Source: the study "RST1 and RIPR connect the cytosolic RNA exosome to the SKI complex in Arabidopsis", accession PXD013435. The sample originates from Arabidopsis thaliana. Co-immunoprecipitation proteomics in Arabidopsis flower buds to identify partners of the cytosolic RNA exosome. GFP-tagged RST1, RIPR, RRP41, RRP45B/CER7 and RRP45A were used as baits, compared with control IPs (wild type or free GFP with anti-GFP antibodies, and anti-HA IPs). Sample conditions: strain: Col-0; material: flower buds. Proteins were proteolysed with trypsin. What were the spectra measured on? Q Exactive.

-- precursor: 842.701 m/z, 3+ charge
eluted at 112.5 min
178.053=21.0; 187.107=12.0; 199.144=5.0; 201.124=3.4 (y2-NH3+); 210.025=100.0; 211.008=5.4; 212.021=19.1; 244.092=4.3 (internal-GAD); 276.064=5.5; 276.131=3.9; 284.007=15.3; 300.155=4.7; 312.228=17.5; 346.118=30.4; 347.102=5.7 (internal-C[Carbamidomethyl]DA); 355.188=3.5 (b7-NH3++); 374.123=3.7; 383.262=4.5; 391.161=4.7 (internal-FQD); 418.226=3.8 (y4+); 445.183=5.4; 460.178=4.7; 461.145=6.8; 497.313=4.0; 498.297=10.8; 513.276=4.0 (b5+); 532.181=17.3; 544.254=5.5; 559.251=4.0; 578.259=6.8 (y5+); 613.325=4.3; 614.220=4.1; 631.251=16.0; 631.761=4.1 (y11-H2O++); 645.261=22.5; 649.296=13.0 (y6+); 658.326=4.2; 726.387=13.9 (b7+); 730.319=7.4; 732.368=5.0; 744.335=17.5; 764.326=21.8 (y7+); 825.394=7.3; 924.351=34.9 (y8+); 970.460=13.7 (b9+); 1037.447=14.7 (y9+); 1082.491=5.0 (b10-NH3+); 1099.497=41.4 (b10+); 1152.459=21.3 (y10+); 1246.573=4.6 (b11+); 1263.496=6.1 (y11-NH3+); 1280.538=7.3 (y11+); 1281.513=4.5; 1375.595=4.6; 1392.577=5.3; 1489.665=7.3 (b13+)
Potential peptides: {"IRGADNVDEEFQDLC[Carbamidomethyl]DAC[Carbamidomethyl]EAAK": "firm, 99%"}
Modified residues: carbamidomethylation on C15 and carbamidomethylation on C18
Share of listed intensity explained: 37%
Bond coverage: 12 of 21